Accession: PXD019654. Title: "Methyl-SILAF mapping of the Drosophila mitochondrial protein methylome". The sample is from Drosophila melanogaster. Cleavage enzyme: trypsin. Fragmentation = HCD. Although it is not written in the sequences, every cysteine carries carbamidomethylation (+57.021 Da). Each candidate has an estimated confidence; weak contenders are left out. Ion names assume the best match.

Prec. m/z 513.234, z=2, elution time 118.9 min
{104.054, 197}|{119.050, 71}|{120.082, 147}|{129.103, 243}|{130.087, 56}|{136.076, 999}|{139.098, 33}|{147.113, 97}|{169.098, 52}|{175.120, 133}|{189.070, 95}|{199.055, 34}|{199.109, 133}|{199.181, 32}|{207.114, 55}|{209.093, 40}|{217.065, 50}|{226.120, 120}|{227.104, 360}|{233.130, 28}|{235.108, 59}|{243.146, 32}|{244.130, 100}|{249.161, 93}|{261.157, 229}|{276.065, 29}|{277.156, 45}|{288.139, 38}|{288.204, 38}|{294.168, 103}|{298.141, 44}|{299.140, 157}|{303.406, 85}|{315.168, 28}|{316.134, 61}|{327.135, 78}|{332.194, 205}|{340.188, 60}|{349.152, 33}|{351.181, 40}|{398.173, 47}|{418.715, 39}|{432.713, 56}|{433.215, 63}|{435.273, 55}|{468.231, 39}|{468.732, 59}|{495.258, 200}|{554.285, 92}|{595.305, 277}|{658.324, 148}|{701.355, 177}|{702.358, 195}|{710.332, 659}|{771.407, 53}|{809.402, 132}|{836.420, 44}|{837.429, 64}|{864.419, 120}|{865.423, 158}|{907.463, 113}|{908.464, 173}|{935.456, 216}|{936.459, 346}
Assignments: 710.332 y5, 595.305 y4, 104.054 M immonium, 120.082 F immonium, 175.120 y1, 809.402 y6, 189.070 a2, 316.134 b3, 435.273 y3, 217.065 b2, 288.204 y2, 288.139 a3, 199.055 b2-H2O
Peptide: (fo)-GMVDCFIR - 85%
Modified residues: formylation on the N-terminus; Formula: C43H68N12O13S2; Theoretical neutral mass: 1024.4470 Da; Intensity explained: 24%; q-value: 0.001; Source protein: ADP,ATP carrier protein (sesB, Q26365); Position in protein: 68-75; Protein's organism: Drosophila melanogaster; Order taken from the database: G1-M2